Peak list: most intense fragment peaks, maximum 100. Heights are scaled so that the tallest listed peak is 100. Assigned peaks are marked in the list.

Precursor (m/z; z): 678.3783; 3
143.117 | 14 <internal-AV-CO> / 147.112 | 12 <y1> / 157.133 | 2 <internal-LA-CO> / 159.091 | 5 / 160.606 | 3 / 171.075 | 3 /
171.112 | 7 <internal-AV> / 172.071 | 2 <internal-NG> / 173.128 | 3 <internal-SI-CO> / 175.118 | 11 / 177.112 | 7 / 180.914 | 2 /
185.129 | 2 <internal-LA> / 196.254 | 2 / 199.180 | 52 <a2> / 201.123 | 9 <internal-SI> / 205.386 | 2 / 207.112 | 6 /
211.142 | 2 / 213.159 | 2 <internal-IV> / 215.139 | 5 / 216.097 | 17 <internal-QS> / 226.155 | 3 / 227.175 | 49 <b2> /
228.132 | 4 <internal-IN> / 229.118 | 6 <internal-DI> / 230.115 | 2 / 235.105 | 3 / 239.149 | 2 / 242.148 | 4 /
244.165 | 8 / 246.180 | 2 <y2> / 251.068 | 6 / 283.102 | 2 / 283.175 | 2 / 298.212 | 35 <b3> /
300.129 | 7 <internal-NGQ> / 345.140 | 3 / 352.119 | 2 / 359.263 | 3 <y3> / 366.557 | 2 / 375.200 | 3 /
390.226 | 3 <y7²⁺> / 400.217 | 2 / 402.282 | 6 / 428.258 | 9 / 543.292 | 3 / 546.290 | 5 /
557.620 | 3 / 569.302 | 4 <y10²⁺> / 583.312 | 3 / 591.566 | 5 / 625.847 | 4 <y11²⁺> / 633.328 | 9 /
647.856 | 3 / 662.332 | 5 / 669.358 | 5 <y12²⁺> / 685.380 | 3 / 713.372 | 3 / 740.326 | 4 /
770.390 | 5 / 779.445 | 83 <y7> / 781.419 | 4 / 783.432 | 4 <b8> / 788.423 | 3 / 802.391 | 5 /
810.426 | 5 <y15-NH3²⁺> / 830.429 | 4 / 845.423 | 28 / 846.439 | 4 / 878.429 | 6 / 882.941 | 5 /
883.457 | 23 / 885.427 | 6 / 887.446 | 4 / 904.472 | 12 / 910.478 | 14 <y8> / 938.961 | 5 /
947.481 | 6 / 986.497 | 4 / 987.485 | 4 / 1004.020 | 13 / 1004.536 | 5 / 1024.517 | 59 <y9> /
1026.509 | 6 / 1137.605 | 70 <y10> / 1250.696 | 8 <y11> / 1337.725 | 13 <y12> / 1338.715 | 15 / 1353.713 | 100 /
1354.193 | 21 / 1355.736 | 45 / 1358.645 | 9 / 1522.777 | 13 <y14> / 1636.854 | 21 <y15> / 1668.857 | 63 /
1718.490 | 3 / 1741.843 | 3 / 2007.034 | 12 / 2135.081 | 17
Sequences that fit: {"ILAVNGQSIINMPHADIVK": "99%"}
Modified residues: none
Chemical formula: C90H153N25O26S
Calculated mass: 2032.1139 Da
Error: -0.4 ppm
Matched intensity: 48%
Bond coverage: 13 of 18
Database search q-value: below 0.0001
Species: Homo sapiens

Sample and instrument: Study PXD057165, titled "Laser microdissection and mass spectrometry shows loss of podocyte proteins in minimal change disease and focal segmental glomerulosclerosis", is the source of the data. This sample is of Homo sapiens origin. Sample conditions: material: kidney glomeruli (laser-microdissected, FFPE biopsy); clinical group: membranous nephropathy. Digestion: trypsin. MS instrument: Q Exactive.